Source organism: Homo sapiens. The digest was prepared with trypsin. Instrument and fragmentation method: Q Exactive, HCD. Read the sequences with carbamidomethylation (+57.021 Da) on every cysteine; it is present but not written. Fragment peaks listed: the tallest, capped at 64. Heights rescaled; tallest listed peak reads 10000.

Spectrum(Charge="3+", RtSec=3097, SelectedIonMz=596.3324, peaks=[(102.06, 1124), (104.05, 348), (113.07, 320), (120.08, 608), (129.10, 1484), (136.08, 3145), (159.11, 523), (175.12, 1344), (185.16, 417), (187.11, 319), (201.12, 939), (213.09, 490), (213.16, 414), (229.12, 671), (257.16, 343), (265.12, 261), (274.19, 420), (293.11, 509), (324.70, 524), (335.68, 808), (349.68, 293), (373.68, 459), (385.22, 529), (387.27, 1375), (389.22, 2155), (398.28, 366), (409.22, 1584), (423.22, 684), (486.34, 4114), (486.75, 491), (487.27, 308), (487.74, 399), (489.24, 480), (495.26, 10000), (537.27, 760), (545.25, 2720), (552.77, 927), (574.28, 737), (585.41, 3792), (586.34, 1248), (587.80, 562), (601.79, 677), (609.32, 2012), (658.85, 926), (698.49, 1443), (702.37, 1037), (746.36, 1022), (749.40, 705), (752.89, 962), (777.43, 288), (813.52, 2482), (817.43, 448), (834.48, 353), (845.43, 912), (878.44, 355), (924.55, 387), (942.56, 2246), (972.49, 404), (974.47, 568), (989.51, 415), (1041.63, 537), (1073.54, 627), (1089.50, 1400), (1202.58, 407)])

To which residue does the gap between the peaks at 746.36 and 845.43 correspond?
Taking the difference yields 99.07, in agreement with valine (V), residue mass 99.07.

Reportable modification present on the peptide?
Nope.

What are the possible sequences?
NKRDTMVEDLVVLVR
Certainty: 99%

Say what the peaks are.
- 102.06: Imm-E
- 104.05: Imm-M
- 113.07: b2-18^2
- 175.12: y1
- 185.16: internal LV-28
- 201.12: internal VE-28
- 213.16: internal LV
- 229.12: internal VE
- 257.16: y2-17
- 274.19: y2
- 373.68: b6^2
- 387.27: y3
- 423.22: b7^2
- 486.34: y4
- 487.74: b8^2
- 545.25: b9^2
- 585.41: y5
- 601.79: b10^2
- 698.49: y6
- 746.36: b6
- 813.52: y7
- 817.43: a7
- 845.43: b7
- 924.55: y8-18
- 942.56: y8
- 974.47: b8
- 1041.63: y9
- 1089.50: b9
- 1202.58: b10

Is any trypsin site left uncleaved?
It contains 2, located after K2 and R3.